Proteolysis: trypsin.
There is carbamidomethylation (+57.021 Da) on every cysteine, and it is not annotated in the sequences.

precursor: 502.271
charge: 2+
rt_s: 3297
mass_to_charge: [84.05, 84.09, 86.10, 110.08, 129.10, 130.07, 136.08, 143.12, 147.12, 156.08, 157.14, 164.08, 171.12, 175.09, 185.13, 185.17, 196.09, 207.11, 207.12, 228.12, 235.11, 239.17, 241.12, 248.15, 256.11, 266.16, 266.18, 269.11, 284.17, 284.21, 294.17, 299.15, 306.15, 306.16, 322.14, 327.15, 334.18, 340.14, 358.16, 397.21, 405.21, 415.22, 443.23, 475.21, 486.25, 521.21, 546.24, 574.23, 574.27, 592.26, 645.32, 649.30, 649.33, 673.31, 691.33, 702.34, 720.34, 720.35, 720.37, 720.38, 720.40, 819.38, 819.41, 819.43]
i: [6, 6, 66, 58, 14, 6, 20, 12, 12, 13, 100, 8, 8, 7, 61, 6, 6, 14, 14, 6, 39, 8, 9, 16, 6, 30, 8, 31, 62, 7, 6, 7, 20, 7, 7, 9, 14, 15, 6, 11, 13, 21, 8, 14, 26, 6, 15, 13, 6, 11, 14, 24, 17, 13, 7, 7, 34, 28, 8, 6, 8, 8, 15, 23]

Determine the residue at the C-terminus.
It is lysine (K).

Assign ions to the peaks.
129.10 [y1-H2O+], 185.13 [b2+], 235.11 [y4-NH3++], 266.16 [y2-H2O+], 284.17 [y2+], 306.15 [internal AYA], 334.18 [internal VAY], 397.21 [y3-H2O+], 415.22 [y3+], 486.25 [y4+], 649.33 [y5+], 720.35 [y6+], 720.38 [b7+], 819.41 [y7+]

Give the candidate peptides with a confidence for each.
* ALVAYAMHK | 99%